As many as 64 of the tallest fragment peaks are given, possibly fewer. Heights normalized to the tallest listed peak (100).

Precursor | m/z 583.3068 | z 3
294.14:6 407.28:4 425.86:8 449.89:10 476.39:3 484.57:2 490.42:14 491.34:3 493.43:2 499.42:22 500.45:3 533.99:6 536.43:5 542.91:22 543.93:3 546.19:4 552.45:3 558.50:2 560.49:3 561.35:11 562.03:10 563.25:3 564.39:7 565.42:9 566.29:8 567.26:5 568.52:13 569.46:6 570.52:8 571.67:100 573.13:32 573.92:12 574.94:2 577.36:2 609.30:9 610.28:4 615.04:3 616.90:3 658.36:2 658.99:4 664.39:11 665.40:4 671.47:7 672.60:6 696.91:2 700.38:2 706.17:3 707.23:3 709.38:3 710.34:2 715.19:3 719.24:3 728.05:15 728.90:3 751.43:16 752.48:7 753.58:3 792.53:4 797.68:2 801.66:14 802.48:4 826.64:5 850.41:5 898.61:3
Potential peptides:
  SVGHIDPGSFSSGLLFK	99%
Modifications: none
Molecular formula: C80H122N20O24
Calculated monoisotopic mass: 1746.8941 Da
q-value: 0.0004
Protein: phosphoenolpyruvate--glycerone phosphotransferase (SAG1651, Q8DY42)
Protein positions: 168-184
Species: Streptococcus agalactiae
Observed mass: 1746.899 Da
Assignments: y2 294.14, y3 407.28, y6 664.39, y7 751.43, y8 898.61, y8(2+) 449.89, y11(2+) 570.52, b6 609.30, b9 850.41, b9(2+) 425.86, b10(2+) 499.42, b11(2+) 542.91, b15(2+) 728.05, b16(2+) 801.66, y11-H2O(2+) 561.35, b10-H2O(2+) 490.42, b6 isotope 610.28, y6 isotope 665.40, y7 isotope 752.48

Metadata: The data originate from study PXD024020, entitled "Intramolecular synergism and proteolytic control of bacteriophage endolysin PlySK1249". The study's record names Streptococcus agalactiae FSL S3-026 and Streptococcus dysgalactiae subsp. equisimilis SK1249. The study examines how the multidomain architecture of the Streptococcus dysgalactiae phage endolysin PlySK1249 (amidase, LysM binding and CHAP endopeptidase domains) contributes to lysis and how host cell wall proteases cleave it. LC-MS/MS was used for three purposes: peptidoglycan digests from the full enzyme and truncated constructs, gel bands of proteolysed endolysin, and size-exclusion fractions of a cell wall protein extract, to identify the proteases. Peptides were produced with trypsin as the protease. Fragment tolerance: 0.5 m/z.